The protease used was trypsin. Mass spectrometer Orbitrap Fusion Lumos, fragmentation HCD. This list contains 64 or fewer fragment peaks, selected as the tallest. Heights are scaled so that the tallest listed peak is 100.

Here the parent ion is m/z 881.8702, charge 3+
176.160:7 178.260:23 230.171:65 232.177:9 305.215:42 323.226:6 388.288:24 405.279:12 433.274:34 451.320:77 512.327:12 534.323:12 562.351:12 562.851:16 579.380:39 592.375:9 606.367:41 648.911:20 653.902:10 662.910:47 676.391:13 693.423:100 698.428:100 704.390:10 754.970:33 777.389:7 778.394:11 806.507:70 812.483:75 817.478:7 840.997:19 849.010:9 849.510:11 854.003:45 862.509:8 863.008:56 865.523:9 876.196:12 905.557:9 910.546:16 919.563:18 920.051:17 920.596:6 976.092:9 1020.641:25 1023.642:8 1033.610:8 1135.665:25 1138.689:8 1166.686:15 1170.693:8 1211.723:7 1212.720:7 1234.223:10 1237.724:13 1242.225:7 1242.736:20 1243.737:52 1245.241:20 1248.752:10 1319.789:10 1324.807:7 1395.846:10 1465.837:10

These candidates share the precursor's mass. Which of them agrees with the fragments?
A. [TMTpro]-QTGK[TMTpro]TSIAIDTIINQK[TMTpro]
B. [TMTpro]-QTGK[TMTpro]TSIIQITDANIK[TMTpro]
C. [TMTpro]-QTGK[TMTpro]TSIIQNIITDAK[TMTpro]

Answer: A ([TMTpro]-QTGK[TMTpro]TSIAIDTIINQK[TMTpro]).

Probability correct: 0.99
Peak annotations: y3 = 693.423; b8++ = 698.428; y1 = 451.320; b10++ = 812.483; y4 = 806.507; b11++ = 863.008; b7++ = 662.910; b11-H2O++ = 854.003; intact tag = 305.215; b6++ = 606.367; y2 = 579.380; b1 = 433.274; b9++ = 754.970; y6 = 1020.641; y7 = 1135.665; b12-H2O++ = 910.546; b5++ = 562.851; y3-NH3 = 676.391; precursor-NH3+++ = 876.196; b4++ = 512.327; y2-NH3 = 562.351; a1 = 405.279; b2 = 534.323; y9 = 1319.789; y8 = 1248.752; b7-H2O++ = 653.902; b8 = 1395.846; b13++ = 976.092; b4 = 1023.642; b6 M+1 = 1212.720; b7 = 1324.807; b6 = 1211.723